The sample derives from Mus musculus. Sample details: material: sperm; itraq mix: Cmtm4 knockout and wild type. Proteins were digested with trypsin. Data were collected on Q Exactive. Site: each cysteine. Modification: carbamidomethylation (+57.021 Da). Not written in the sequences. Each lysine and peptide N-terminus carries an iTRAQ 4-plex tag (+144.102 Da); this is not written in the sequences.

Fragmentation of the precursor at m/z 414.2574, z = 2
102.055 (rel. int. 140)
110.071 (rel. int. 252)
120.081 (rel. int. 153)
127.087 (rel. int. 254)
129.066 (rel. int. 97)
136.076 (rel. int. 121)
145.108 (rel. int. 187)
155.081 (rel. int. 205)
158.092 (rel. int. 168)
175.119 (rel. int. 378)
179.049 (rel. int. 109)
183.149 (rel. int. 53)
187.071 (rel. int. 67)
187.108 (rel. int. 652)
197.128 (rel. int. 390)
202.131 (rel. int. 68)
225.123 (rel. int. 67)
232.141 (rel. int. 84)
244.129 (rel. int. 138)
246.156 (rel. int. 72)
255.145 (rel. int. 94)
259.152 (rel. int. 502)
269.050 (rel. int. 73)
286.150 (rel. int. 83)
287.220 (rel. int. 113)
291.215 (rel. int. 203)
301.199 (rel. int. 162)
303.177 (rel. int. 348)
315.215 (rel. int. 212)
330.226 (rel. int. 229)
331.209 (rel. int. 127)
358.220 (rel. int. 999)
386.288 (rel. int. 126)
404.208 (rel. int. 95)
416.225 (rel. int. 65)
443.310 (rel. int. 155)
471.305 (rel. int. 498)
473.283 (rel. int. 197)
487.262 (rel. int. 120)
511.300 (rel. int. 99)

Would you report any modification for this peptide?
Negative.

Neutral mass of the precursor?
Applying (m/z − 1.00728) × 2 yields 826.500 Da.

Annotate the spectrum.
y2 = 187.108 | y3 = 244.129 | b1 = 259.152 | b2 = 358.220 | b3 = 471.305 | a2 = 330.226 | a3 = 443.310 | whole tag = 145.108

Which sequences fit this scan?
NVIIGPA, probability 98%

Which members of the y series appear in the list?
y2 and y3.